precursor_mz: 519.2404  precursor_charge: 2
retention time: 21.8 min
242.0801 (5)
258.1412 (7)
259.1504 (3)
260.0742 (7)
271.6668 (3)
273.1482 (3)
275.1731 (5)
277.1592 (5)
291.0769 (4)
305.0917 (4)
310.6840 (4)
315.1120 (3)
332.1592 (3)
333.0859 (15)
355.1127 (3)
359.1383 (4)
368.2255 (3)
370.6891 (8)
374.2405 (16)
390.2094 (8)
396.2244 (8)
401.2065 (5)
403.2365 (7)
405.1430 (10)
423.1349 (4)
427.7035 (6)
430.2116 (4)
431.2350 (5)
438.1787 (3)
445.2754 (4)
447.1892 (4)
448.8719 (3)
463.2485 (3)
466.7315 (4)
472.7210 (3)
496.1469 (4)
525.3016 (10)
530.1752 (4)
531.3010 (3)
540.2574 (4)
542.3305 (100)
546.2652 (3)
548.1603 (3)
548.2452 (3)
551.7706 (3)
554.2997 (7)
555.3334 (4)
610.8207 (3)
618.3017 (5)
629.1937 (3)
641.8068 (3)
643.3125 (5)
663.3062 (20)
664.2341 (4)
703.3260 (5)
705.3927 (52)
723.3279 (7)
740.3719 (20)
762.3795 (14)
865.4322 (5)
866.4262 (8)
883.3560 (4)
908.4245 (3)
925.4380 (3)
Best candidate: [+57.0215]-DC[+57.0215]YPAVQK
ID confidence: very likely, 85%
PTMs: carbamidomethylation on the N-terminus and carbamidomethylation on C2
Chemical formula: C44H68N12O15S
Calculated monoisotopic mass: 1036.4648 Da
Error: +1.4 ppm
Bonds covered: 6 of 7
Protein: Importin subunit beta-1 (KPNB1, Q14974)
Residues: 542-549
Observed mass: 1036.466 Da
Order not fixed by the main ion series: Q7-K8
Matched peaks: 258.14 is y2-NH3, 271.67 is y5 2+, 275.17 is y2, 305.09 is a2, 332.16 is int YPA, 333.09 is b2, 374.24 is y3, 396.22 is int PAVQ, 445.28 is y4, 496.15 is b3, 525.30 is y5-NH3, 542.33 is y5, 664.23 is b5, 705.39 is y6, 865.43 is y7

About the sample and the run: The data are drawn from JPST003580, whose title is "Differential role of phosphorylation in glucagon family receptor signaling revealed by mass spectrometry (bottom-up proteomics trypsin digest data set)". The biological material was derived from Homo sapiens. Conditions of this sample: strain: FreeStyle 293-F; material: cells; treatment: glucagon (1-29); dose: 1 µM; time: 10 min. Digestion: trypsin.